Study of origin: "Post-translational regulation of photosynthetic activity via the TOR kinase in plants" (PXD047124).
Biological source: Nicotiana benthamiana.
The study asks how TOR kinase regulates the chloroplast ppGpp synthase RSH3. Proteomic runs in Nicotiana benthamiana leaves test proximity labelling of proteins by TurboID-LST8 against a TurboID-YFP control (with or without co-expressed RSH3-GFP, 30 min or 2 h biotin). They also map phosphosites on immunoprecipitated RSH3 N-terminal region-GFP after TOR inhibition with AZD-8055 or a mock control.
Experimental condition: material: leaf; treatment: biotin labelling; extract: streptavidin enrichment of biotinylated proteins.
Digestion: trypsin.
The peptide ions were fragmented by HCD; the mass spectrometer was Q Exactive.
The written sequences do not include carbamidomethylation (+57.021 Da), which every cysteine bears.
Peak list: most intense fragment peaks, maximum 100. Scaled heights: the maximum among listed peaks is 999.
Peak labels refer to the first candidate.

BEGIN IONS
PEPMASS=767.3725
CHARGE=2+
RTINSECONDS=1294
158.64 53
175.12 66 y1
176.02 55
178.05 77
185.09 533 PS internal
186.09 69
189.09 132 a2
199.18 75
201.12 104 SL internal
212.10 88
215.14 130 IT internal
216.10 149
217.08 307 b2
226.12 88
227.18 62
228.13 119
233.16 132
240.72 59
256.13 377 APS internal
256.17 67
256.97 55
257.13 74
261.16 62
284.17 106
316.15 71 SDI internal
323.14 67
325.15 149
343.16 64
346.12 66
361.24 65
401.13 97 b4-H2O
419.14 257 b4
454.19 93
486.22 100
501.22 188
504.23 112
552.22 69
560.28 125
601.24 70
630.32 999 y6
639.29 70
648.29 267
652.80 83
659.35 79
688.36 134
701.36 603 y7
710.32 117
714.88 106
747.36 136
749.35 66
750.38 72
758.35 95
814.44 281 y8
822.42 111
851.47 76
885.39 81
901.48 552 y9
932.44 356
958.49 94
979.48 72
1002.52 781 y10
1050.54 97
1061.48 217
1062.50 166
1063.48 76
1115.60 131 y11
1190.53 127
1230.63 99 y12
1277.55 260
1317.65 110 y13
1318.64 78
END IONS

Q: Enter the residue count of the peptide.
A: 15 residues.

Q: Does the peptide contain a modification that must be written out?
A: No modification to report.

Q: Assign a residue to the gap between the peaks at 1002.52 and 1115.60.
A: Gap: 113.08 | Match: leucine or isoleucine (L/I) | Residue mass: 113.08

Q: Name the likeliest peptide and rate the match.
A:
1. SESDITSLAPSSPSR [near certain]